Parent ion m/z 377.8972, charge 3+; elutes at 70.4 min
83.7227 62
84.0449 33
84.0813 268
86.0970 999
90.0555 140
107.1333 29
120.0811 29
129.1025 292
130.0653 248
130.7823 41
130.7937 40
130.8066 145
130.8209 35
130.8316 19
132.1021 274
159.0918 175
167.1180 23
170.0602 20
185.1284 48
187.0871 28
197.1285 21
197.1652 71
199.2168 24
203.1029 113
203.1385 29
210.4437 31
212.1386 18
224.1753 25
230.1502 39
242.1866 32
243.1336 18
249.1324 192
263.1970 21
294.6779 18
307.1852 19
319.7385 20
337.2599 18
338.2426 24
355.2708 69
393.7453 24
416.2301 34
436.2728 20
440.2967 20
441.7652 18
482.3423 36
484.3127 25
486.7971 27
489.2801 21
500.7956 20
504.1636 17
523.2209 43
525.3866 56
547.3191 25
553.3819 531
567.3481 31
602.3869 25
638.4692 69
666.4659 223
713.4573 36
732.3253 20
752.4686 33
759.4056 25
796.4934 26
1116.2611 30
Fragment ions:
mz,ion
132.1021,y1 +L
547.3191,y4 +KWT
242.1866,b2 +KL
355.2708,b3 +L
484.3127,b4 +E
713.4573,b6 +TK
500.7956,b8²⁺ +WT
759.4056,y6-H2O
224.1753,b2-H2O
337.2599,b3-H2O
338.2426,b3-NH3
567.3481,b5-H2O
416.2301,int TKW
84.0449,Imm-E-H2O
84.0813,Imm-K-NH3
86.0970,Imm-L/I
159.0918,Imm-W
Peptide call: KLLETKWTL, secure
Modified residues: none; Formula: C54H90N12O14; Precursor error: -0.2 ppm; Precursor neutral mass: 1130.670 Da

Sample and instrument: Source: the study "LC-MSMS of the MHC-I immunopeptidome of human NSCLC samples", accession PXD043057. The specimen is from Homo sapiens. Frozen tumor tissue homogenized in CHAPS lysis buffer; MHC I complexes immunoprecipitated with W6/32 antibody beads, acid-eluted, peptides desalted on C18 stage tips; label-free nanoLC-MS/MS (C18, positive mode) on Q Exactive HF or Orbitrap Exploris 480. Recorded for this sample: material: lung tumor tissue; clinical group: non-small cell lung carcinoma; extract: MHC class I immunoprecipitation (W6/32), eluted peptides. No protease step here; the peptides were measured undigested.